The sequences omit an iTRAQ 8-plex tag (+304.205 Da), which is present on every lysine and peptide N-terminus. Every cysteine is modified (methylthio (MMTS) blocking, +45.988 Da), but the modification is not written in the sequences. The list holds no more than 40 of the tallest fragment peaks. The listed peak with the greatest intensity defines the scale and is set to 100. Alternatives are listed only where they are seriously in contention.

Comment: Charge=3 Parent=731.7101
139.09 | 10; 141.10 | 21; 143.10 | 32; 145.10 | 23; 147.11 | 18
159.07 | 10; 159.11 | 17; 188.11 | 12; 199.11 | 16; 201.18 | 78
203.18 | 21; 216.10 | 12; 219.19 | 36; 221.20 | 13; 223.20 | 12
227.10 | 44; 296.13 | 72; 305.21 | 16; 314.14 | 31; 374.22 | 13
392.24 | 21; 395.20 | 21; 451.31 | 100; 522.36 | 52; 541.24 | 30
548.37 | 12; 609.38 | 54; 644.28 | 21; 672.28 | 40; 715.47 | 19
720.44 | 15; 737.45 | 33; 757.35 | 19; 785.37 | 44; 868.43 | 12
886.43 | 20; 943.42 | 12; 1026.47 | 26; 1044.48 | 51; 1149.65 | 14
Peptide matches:
1. SCMLTGTPESVQSAK [confident]
Elemental formula: C77[13C]14H157N23[15N]2O30S3
Monoisotopic mass: 2192.1101 Da
Precursor mass error: -0.7 ppm
Source protein: Far upstream element-binding protein 1 (FUBP1, Q96AE4)
Location: 147-161
Organism: Homo sapiens
Precursor neutral mass: 2192.108 Da
Residues whose order the peaks leave open: P8-V11
Fragment matches: 451.31 = y1, 609.38 = y3, 522.36 = y2, 1044.48 = b7, 785.37 = b4, 227.10 = internal PE, 672.28 = b3, 737.45 = y4, 541.24 = b2, 1026.47 = b7-H2O, 644.28 = a3, 392.24 = b1, 886.43 = b5, 199.11 = internal TP, 1149.65 = y8, 216.10 = internal QS, 943.42 = b6

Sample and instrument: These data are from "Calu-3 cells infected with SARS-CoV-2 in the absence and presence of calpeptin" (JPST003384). The sample was obtained from Homo sapiens. Sample details: strain: Calu-3; material: cells. Peptides were generated by digestion with trypsin. The spectra were recorded on TripleTOF 5600.